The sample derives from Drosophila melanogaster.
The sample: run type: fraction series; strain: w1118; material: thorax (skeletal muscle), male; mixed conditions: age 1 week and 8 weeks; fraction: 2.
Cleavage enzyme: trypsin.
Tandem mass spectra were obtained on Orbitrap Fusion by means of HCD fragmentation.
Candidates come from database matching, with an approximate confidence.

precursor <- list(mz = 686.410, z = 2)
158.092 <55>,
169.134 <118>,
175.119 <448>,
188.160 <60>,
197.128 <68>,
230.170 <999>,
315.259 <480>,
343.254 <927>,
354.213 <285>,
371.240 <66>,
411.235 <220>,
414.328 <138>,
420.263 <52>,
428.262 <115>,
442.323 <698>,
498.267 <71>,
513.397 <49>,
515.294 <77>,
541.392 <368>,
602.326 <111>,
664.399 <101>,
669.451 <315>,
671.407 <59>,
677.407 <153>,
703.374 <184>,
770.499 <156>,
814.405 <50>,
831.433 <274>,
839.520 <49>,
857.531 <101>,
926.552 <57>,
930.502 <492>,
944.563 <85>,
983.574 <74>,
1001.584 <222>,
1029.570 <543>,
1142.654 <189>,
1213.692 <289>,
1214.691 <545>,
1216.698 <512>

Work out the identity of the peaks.
175.119 y1 +R
371.240 y3 +PV
428.262 y4 +G
515.294 y5 +S
602.326 y6 +S
703.374 y7 +T
831.433 y8 +Q
930.502 y9 +V
1029.570 y10 +V
343.254 b1 +(tmt)-L
442.323 b2 +V
541.392 b3 +V
669.451 b4 +Q
770.499 b5 +T
857.531 b6 +S
944.563 b7 +S
1001.584 b8 +G
158.092 y1-17
354.213 y3-17
411.235 y4-17
498.267 y5-17
814.405 y8-17
839.520 b6-18
926.552 b7-18
983.574 b8-18
315.259 a1
414.328 a2
513.397 a3
677.407 precursor-18^2
169.134 int PV-28
197.128 int PV
230.170 intact tag

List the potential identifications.
(tmt)-LVVQTSSGPVR 0.99

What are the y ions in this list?
y1, y3, y4, y5, y6, y7, y8, y9 and y10.